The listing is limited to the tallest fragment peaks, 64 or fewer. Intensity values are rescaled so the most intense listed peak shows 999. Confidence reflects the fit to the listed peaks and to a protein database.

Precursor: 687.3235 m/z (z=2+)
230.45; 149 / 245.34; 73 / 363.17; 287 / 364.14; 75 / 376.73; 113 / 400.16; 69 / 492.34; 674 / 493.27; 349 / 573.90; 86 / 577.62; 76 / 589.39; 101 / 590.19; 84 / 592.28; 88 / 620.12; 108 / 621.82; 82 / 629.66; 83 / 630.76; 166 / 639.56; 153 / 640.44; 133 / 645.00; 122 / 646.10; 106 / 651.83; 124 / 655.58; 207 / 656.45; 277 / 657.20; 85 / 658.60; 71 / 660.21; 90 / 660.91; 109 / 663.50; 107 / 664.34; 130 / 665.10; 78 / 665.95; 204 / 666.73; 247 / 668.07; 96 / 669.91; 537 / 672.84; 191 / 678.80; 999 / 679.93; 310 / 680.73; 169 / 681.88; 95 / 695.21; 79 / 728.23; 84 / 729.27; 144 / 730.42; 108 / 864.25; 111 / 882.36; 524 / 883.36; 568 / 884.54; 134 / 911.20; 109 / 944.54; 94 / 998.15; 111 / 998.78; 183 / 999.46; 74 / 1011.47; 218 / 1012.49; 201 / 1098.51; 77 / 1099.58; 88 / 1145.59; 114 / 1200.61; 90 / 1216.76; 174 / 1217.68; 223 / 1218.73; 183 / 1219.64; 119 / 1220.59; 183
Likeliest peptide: (+229.16)-FSSESDESTR, fairly high
PTMs: a TMT 6/10/11-plex tag on the N-terminus
Calculated monoisotopic mass: 1372.6309 Da
Error: +1.1 ppm
Bonds covered: 3 of 9
Source protein: 1-alkyl-2-acetylglycerophosphocholine esterase (PAPYR_4574, A0ABQ8UPR0)
Fragment matches:
363.17 y3
492.34 y4
882.36 b6
1011.47 b7
1098.51 b8
864.25 b6-H2O
678.80 precursor-H2O^2
364.14 y3 M+1

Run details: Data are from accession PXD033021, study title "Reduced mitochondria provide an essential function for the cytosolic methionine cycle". Organism: Paratrimastix pyriformis. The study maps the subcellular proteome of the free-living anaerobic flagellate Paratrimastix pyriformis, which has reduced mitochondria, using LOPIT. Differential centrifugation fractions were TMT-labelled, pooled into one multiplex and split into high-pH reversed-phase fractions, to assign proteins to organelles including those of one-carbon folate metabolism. Sample conditions: material: cells; tmt channels: differential centrifugation subcellular fractions (LOPIT). Proteins were digested with trypsin. Instrument = Orbitrap Fusion; fragmentation = CID. Expect fragment mass errors of up to 0.5 m/z.